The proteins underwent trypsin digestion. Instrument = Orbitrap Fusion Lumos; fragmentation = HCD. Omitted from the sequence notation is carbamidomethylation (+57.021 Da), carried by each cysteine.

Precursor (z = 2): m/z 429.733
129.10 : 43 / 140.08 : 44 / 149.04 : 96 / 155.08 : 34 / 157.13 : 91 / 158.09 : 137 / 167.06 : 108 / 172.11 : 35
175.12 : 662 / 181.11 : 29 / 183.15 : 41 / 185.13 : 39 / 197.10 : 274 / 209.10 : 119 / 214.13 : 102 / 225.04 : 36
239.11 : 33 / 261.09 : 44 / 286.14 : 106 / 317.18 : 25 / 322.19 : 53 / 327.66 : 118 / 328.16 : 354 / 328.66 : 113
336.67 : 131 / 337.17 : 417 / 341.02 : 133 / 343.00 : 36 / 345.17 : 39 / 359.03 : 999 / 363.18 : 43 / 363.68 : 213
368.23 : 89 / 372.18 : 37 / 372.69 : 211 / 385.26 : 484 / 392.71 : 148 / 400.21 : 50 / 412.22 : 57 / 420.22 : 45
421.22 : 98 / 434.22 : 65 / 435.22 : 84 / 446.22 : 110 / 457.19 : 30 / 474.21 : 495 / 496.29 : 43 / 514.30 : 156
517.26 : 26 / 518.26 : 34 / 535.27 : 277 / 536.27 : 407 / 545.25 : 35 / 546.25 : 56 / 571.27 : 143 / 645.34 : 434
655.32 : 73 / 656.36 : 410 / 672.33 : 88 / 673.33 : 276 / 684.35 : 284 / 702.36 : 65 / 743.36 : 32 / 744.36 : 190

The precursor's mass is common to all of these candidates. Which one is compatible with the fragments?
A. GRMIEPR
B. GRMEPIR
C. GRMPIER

B = GRMEPIR.

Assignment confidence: 0.99
Ion assignments:
y1: 175.12
y3: 385.26
y4: 514.30
y5: 645.34
b2: 214.13
b3: 345.17
b4: 474.21
b5: 571.27
b5++: 286.14
b6: 684.35
y1-NH3: 158.09
y3-NH3: 368.23
y4-H2O: 496.29
y6-NH3++: 392.71
b2-NH3: 197.10
b4-NH3: 457.19
a3: 317.18
a4: 446.22
a6: 656.36
parent-NH3++: 421.22